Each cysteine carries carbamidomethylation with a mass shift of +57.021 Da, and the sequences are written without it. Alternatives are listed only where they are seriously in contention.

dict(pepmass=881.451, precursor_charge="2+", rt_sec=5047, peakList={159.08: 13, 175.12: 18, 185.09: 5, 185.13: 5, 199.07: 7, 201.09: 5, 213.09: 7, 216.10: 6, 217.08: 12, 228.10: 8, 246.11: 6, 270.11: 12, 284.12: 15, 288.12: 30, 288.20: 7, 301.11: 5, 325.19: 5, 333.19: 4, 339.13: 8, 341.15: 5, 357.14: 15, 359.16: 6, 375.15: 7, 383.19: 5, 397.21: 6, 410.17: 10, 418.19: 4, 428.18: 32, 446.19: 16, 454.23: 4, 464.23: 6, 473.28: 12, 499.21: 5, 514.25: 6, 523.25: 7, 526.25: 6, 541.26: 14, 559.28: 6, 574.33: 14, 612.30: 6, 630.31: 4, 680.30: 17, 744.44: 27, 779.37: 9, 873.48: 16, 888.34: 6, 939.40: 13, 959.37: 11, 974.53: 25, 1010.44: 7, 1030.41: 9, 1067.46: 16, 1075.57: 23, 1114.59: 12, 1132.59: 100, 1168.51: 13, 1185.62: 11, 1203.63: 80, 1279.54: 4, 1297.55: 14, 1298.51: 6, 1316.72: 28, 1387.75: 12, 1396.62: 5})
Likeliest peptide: SASEALAGTTEGLTGQIR
Est. probability: 0.99
PTMs: none | Monoisotopic mass: 1760.8905 Da | Backbone bonds with an ion: 14 of 17 | Observed mass: 1760.887 Da | Residues the ladder does not order: S1-A2, G12-L13, G15-Q16
Labelled peaks:
ion	m/z
b2	159.08
y1	175.12
int(AL)	185.13
int(SE-H2O)	199.07
int(EA)	201.09
int(SE)	217.08
b3-H2O	228.10
b3	246.11
int(ASE-H2O)	270.11
int(ASE)	288.12
y2	288.20
b4-H2O	357.14
int(ASEA)	359.16
b4	375.15
a5	418.19
b5-H2O	428.18
b5	446.19
y4	473.28
b6-H2O	541.26
y5	574.33
b7-H2O	612.30
b7	630.31
y7	744.44
y8	873.48
y9	974.53
y10	1075.57
y11-H2O	1114.59
y11	1132.59
y12-H2O	1185.62
y12	1203.63
y13	1316.72
y14	1387.75

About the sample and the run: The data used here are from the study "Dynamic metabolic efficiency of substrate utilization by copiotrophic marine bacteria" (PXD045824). The study's record names Alteromonas macleodii and Ruegeria pomeroyi DSS-3. Sample details: strain: DSS-3; material: cells; medium: glucose + acetate. Cleaved with trypsin. The measurements were made on Orbitrap Fusion.